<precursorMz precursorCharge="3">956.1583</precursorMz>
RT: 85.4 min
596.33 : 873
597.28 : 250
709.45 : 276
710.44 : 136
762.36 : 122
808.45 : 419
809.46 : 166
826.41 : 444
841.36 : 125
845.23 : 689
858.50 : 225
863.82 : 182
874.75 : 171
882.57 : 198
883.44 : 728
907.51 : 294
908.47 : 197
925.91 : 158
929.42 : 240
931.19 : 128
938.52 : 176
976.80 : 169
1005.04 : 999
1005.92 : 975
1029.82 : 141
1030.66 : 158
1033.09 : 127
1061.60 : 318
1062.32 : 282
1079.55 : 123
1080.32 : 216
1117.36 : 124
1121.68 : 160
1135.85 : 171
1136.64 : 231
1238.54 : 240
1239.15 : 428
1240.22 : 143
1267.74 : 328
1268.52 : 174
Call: GYLGPEQLPDC[Carbamidomethyl]LK[Carbamidomethyl]GC[Carbamidomethyl]DVVVIPAGVPR (0.30); else GYLGPEQLPDC[Carbamidomethyl]LKGC[Carbamidomethyl]D[Carbamidomethyl]VVVIPAGVPR (0.05); else none of these (0.65)
The peaks do not settle the modification site.
Fragment ions (top candidate):
596.33 : 873 "y6+"
597.28 : 250 "y6+ 13C"
709.45 : 276 "y7+"
710.44 : 136 "y7+ 13C"
762.36 : 122 "y14++"
808.45 : 419 "y8+"
809.46 : 166 "y8+ 13C"
826.41 : 444 "y22+++"
841.36 : 125 "b8-NH3+"
845.23 : 689 "y23+++"
858.50 : 225 "b8+"
863.82 : 182 "n/a"
874.75 : 171 "n/a"
882.57 : 198 "n/a"
883.44 : 728 "n/a"
907.51 : 294 "y9+"
908.47 : 197 "y9+ 13C"
925.91 : 158 "n/a"
929.42 : 240 "n/a"
931.19 : 128 "n/a"
938.52 : 176 "b9-NH3+"
976.80 : 169 "n/a"
1005.04 : 999 "y18++"
1005.92 : 975 "n/a"
1029.82 : 141 "b18++"
1030.66 : 158 "n/a"
1033.09 : 127 "n/a"
1061.60 : 318 "y19++"
1062.32 : 282 "n/a"
1079.55 : 123 "b19++"
1080.32 : 216 "n/a"
1117.36 : 124 "n/a"
1121.68 : 160 "y11+"
1135.85 : 171 "n/a"
1136.64 : 231 "n/a"
1238.54 : 240 "y22++"
1239.15 : 428 "n/a"
1240.22 : 143 "n/a"
1267.74 : 328 "n/a"
1268.52 : 174 "n/a"

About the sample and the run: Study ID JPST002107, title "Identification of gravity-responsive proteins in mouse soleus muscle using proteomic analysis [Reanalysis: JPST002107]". Species: Mus musculus. Experimental condition: strain: C57BL/6J; material: soleus muscle; treatment: hypergravity. The digestion used trypsin. Acquisition was done on LTQ Orbitrap Elite. Expect fragment mass errors of up to 0.5 m/z.